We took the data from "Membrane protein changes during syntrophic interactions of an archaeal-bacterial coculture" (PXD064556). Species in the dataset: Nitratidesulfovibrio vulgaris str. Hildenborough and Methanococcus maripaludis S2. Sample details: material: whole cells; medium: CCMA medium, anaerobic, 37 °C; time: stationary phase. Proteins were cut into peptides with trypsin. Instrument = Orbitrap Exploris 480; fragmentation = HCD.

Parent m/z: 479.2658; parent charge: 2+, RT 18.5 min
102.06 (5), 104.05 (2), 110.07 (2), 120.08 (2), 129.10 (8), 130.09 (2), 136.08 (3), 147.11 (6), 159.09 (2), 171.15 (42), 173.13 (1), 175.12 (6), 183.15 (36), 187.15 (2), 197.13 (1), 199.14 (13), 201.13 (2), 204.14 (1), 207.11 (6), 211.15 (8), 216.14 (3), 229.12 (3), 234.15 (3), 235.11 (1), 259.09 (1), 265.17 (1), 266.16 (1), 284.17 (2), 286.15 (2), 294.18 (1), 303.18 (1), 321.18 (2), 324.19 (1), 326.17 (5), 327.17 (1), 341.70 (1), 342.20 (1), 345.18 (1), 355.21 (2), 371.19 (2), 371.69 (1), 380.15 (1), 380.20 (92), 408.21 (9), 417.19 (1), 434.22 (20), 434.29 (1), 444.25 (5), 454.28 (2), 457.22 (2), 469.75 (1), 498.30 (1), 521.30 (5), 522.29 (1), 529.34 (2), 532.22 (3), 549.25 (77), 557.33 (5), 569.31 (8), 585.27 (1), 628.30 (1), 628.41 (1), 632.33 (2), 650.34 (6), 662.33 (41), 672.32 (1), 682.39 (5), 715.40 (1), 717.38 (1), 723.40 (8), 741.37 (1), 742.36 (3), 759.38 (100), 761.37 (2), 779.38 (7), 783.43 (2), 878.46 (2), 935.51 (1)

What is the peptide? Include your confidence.
VVPIDMQR (near certain)

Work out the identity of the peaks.
104.05 imm(M), 171.15 a2, 175.12 y1, 183.15 PI-CO internal, 197.13 VP internal, 199.14 b2, 201.13 ID-CO internal, 211.15 PI internal, 229.12 ID internal, 286.15 y2-NH3, 303.18 y2, 326.17 PID internal, 371.19 y6-H2O++, 371.69 y6-NH3++, 380.20 y6++, 417.19 y3-NH3, 434.22 y3, 532.22 y4-NH3, 549.25 y4, 585.27 PIDMQ internal, 662.33 y5, 741.37 y6-H2O, 742.36 y6-NH3, 759.38 y6
Likely interfering peptide: SKEVIVEEISSSK (3+, m/z 478.93): 147.11 y1, 216.14 b2, 234.15 y2, 321.18 y3, 345.18 b3, 408.21 y4, 444.25 b4, 521.30 y5, 557.33 b5, 650.34 y6, 779.38 y7